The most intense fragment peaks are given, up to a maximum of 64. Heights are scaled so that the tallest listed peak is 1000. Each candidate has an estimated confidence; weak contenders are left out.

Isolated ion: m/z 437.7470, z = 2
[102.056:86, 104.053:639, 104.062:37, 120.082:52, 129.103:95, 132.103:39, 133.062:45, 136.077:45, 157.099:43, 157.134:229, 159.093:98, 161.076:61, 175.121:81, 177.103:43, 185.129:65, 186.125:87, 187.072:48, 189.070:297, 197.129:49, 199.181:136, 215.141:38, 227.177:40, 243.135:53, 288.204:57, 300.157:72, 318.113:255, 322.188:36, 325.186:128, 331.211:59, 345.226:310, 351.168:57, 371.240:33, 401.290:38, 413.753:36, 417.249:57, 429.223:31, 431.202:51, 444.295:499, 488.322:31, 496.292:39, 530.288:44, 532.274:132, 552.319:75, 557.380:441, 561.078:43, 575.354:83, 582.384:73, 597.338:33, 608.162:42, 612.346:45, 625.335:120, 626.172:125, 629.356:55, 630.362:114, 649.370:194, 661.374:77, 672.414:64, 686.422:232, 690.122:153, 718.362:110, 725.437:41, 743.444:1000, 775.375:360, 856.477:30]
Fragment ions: {"y1": 132.103, "y2": 288.204, "y3": 345.226, "y4": 444.295, "y5": 557.380, "y6": 686.422, "y7": 743.444, "b2": 189.070, "b3": 318.113, "b4": 431.202, "y7-18": 725.437, "a2": 161.076, "int. VG-28": 129.103, "int. VG": 157.099, "int. GE": 187.072, "int. EL-28": 215.141, "int. EL": 243.135, "int. GEL": 300.157, "imm. E": 102.056, "imm. M": 104.053}
Peptide: MGELVGRL
Conf.: 99%
Chemical formula: C37H67N11O11S
Monoisotopic mass: 873.4742 Da
Error: +6.0 ppm
Intensity explained: 55%
Bond coverage: 7 of 7
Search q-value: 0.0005
Neutral mass: 873.479 Da
Termini: one end was not made by the enzyme
Residues whose order the peaks leave open: none

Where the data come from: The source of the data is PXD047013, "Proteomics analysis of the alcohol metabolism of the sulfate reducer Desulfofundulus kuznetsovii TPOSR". In terms of species, the sample is from Desulfofundulus sp. TPOSR. Conditions of this sample: strain: TPOSR (DSM 110707); genome: GCF_011393055.1; material: cells; treatment: methanol (20 mM) as electron donor; time: mid-exponential phase. The sample was digested using trypsin. Note that the data were acquired on Orbitrap Exploris 480 with HCD fragmentation.